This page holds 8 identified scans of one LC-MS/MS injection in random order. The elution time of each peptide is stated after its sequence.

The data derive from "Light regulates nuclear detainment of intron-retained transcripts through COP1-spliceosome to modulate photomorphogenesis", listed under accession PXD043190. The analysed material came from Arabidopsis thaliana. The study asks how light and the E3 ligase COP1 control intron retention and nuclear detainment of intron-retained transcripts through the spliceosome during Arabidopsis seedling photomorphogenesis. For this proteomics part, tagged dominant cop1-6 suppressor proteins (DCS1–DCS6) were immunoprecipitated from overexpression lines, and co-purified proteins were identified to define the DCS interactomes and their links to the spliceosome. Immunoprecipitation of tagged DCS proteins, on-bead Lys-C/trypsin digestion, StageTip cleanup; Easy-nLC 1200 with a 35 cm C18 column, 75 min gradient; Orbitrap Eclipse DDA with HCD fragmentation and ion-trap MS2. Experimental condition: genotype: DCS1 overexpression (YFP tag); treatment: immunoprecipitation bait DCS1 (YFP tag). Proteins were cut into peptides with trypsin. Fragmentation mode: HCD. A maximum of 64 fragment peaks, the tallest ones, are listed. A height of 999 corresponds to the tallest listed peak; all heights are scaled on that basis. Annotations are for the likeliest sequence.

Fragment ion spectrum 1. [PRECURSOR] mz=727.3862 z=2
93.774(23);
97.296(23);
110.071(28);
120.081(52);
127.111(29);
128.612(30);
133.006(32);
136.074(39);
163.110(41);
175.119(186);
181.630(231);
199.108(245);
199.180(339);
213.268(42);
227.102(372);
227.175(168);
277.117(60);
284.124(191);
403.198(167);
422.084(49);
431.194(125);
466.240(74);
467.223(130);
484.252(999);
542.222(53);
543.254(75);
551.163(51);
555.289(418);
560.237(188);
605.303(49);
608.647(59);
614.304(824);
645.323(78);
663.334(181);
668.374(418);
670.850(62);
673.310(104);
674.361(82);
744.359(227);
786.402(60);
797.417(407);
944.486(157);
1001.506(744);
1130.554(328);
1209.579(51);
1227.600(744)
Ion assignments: 484.252 (y4) | 614.304 (y11++) | 1001.506 (y9) | 1227.600 (y11) | 668.374 (y6) | 555.289 (y5) | 797.417 (y7) | 227.102 (PE internal) | 199.180 (a2) | 1130.554 (y10) | 199.108 (PE-CO internal) | 284.124 (PEG internal) | 560.237 (PEGFE internal) | 175.119 (y1) | 227.175 (b2) | 944.486 (y8) | 467.223 (y4-NH3) | 431.194 (PEGF internal) | 466.240 (y4-H2O) | 670.850 (y12++) | 277.117 (FE internal) | 786.402 (b7) | 120.081 (immonium F) | 605.303 (y11-H2O++)
Peptide call: ILPEGFELAPPDR, probability 99%
Elution time: 90.8 minutes

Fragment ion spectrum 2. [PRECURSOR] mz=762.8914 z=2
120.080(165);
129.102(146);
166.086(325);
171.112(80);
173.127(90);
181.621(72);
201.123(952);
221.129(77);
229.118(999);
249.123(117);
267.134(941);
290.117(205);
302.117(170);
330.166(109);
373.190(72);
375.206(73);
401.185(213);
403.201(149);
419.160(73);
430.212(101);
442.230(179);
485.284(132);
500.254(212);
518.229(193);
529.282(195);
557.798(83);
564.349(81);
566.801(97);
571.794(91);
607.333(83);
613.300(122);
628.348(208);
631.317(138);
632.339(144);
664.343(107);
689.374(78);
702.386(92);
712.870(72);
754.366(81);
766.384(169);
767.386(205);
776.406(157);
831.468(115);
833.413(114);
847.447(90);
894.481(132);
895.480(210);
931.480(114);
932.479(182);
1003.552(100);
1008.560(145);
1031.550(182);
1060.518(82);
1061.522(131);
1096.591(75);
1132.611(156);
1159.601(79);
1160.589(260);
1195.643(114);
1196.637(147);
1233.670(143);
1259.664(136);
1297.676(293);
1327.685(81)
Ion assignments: 229.118 (b2) | 201.123 (a2) | 267.134 (y2) | 166.086 (y1) | 401.185 (PGM(+15.99)V internal) | 500.254 (PGM(+15.99)VV internal) | 895.480 (b9-H2O) | 290.117 (TGM internal) | 518.229 (b5) | 302.117 (PGM(+15.99) internal) | 766.384 (y7) | 120.080 (immonium F) | 403.201 (TGMI internal) | 1196.637 (y11 isotope) | 631.317 (b6) | 894.481 (y8) | 613.300 (b6-H2O) | 249.123 (y2-H2O) | 1195.643 (y11) | 330.166 (b3) | 430.212 (KPGM(+15.99) internal) | 702.386 (y7-CH4SO) | 1060.518 (b10) | 1159.601 (b11) | 419.160 (ETGM internal)
Peptide call: VETGMIKPGM(+15.99)VVTF, probability 85% or VETGMIKP(+15.99)GMVVTF, probability 10%
The doubt is over which residue is modified.
Elution time: 87.9 minutes

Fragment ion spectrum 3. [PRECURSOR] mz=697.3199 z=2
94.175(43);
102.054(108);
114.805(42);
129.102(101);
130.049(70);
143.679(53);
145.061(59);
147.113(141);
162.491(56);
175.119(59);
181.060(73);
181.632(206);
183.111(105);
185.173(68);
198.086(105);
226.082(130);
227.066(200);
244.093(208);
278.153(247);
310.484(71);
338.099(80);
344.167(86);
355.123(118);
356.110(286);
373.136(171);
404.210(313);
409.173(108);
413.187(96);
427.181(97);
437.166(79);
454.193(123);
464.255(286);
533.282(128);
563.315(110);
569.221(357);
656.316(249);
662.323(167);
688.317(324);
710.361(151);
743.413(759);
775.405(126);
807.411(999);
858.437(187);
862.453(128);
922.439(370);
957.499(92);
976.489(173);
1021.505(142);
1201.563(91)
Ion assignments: 807.411 (y7) | 743.413 (y7-CH4SO) | 922.439 (y8) | 569.221 (b5-H2O) | 688.317 (precursor-H2O++) | 404.210 (y7++) | 356.110 (b3-NH3) | 464.255 (y4) | 278.153 (y2) | 244.093 (b2) | 227.066 (b2-NH3) | 858.437 (y8-CH4SO) | 373.136 (b3) | 710.361 (y6) | 1021.505 (y9) | 147.113 (y1) | 226.082 (b2-H2O) | 454.193 (b4-H2O) | 355.123 (b3-H2O) | 102.054 (immonium E) | 129.102 (y1-H2O) | 344.167 (PM(+15.99)V internal)
Peptide call: QDEVDPM(+15.99)VSVMK, probability 99%
Elution time: 52.7 minutes

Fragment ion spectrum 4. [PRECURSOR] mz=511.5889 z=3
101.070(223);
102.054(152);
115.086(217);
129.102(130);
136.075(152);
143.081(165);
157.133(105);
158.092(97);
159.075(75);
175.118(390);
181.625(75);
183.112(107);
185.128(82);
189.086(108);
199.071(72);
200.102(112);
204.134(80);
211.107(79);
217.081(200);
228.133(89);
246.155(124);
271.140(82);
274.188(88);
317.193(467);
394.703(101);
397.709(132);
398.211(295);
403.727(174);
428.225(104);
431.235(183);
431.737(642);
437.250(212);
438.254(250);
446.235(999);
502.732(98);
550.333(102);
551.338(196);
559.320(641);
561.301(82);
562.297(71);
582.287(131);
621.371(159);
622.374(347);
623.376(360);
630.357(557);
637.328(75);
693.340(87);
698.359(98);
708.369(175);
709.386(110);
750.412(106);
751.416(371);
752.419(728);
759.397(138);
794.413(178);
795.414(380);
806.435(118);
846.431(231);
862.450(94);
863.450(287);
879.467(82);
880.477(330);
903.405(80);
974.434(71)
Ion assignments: 446.235 (y4) | 559.320 (y5) | 630.357 (y6) | 317.193 (y3) | 175.118 (y1) | 846.431 (y8) | 102.054 (a1) | 759.397 (y7) | 582.287 (b5-H2O) | 246.155 (y2) | 428.225 (y4-H2O) | 158.092 (y1-NH3) | 903.405 (b8) | 974.434 (b9)
Peptide call: EKENVSSEALEAAR, probability 99%
Elution time: 35.0 minutes

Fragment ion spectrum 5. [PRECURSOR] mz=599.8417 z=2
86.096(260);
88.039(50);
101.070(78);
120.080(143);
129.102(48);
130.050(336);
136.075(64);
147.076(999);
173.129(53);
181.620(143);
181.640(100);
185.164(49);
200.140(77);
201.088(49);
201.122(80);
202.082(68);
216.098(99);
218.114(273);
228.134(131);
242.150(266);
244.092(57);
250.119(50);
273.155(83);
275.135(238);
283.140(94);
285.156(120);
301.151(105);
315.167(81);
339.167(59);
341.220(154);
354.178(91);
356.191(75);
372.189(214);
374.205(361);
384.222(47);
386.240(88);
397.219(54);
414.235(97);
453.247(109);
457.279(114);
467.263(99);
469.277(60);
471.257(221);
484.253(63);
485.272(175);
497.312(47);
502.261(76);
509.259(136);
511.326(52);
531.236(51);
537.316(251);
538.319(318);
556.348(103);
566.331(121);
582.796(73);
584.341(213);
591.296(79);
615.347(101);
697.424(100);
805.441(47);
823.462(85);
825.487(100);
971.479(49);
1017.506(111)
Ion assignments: 147.076 (y1) | 374.205 (y4) | 130.050 (y1-NH3) | 218.114 (y2) | 242.150 (IQ internal) | 86.096 (immonium L/I) | 275.135 (y3) | 584.341 (b7) | 485.272 (b6) | 341.220 (VIQ internal) | 228.134 (QV internal) | 566.331 (b7-H2O) | 285.156 (QVG internal) | 457.279 (a6) | 301.151 (SGGV internal) | 556.348 (a7) | 615.347 (y6) | 825.487 (b9) | 697.424 (b8) | 467.263 (b6-H2O) | 414.235 (b5) | 386.240 (a5) | 315.167 (b4) | 201.122 (b2) | 101.070 (immonium Q) | 200.140 (QV-CO internal) | 502.261 (y5) | 356.191 (y4-H2O) | 202.082 (SGG internal) | 173.129 (a2) | 201.088 (y2-NH3)
Peptide call: LSGGVAVIQVGAQ, probability 99%
Elution time: 78.0 minutes

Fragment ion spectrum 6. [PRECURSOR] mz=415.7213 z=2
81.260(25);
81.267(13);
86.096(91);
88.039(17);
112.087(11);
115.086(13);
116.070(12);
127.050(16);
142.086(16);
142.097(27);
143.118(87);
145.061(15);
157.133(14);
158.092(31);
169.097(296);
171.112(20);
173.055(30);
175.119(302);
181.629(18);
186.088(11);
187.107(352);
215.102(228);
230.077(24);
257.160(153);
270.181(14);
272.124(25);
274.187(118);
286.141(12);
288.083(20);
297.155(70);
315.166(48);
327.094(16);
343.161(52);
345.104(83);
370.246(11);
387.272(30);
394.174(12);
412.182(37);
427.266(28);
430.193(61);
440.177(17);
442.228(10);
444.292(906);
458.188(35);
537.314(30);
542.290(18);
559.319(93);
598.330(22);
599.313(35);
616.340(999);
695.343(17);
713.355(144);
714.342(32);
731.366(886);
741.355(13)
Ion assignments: 616.340 (y6) | 444.292 (y4) | 731.366 (y7) | 187.107 (a2) | 175.119 (y1) | 215.102 (b2) | 257.160 (y2-NH3) | 713.355 (y7-H2O) | 274.187 (y2) | 559.319 (y5) | 86.096 (immonium L/I) | 143.118 (GI-CO internal) | 345.104 (DGDG internal) | 343.161 (GDGI internal) | 599.313 (y6-NH3) | 714.342 (y7-NH3) | 158.092 (y1-NH3) | 173.055 (DG internal) | 387.272 (y3) | 427.266 (y4-NH3) | 272.124 (b3) | 230.077 (GDG internal) | 598.330 (y6-H2O) | 288.083 (DGD internal) | 171.112 (GI internal) | 542.290 (y5-NH3) | 88.039 (immonium D) | 145.061 (DG-CO internal) | 270.181 (GIV internal) | 286.141 (DGI internal) | 370.246 (y3-NH3) | 112.087 (immonium R-NH3)
Peptide call: VDGDGIVR, probability 99%
Elution time: 24.0 minutes

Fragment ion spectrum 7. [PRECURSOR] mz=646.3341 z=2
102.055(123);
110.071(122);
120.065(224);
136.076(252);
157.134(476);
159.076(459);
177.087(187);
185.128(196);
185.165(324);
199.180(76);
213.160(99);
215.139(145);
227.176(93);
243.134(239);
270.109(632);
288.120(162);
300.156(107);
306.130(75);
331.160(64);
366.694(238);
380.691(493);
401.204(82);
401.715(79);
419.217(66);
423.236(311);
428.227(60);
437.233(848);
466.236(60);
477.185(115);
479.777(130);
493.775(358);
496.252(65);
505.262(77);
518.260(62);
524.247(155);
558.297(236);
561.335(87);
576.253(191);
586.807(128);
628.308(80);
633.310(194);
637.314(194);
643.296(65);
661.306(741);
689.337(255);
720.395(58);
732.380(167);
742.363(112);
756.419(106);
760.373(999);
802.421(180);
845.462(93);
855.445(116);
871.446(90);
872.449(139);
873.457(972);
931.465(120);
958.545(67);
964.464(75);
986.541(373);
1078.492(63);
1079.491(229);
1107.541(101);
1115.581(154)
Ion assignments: 760.373 (b7) | 873.457 (b8) | 437.233 (b8++) | 661.306 (b6) | 380.691 (b7++) | 157.134 (a2) | 159.076 (y2-H2O) | 986.541 (b9) | 493.775 (b9++) | 185.165 (VL-CO internal) | 243.134 (LE internal) | 558.297 (b10++) | 120.065 (y1) | 185.128 (b2) | 633.310 (a6) | 177.087 (y2) | 732.380 (a7) | 288.120 (y3-H2O) | 524.247 (b5) | 1115.581 (b10) | 215.139 (LE-CO internal) | 586.807 (b11++) | 102.055 (y1-H2O) | 110.071 (immonium H) | 855.445 (b8-H2O) | 477.185 (SDHH internal) | 742.363 (b7-H2O) | 300.156 (LEG internal) | 1107.541 (y10) | 213.160 (VL internal) | 227.176 (LL internal) | 845.462 (a8) | 401.204 (y4-H2O) | 199.180 (LL-CO internal) | 306.130 (y3) | 958.545 (a9) | 419.217 (y4) | 643.296 (b6-H2O) | 496.252 (a5) | 331.160 (b6++) | 428.227 (b8-H2O++)
Peptide call: ALSDHHVLLEGT, probability 90% or ALSDHHVILEGT, probability 10%
I/L variants: identical fragment masses.
Elution time: 47.6 minutes

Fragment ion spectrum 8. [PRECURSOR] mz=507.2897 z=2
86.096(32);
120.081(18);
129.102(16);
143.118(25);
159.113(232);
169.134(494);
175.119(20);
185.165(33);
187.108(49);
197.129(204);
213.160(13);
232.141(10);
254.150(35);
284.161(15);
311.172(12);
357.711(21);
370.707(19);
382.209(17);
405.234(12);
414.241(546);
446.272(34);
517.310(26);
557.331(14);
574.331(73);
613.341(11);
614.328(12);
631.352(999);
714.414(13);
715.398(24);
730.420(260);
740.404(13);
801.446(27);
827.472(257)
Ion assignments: 631.352 (y7) | 414.241 (y9++) | 169.134 (VP-CO internal) | 730.420 (y8) | 827.472 (y9) | 159.113 (a2) | 197.129 (VP internal) | 574.331 (y6) | 187.108 (b2) | 254.150 (PVG internal) | 446.272 (y4) | 86.096 (immonium L/I) | 517.310 (y5) | 175.119 (y1) | 382.209 (PVGGA internal) | 284.161 (b3) | 311.172 (PVGG internal) | 405.234 (y9-H2O++) | 614.328 (y7-NH3) | 613.341 (y7-H2O) | 232.141 (y2)
Peptide call: SVPVGGATLGR, probability 99%
Elution time: 38.8 minutes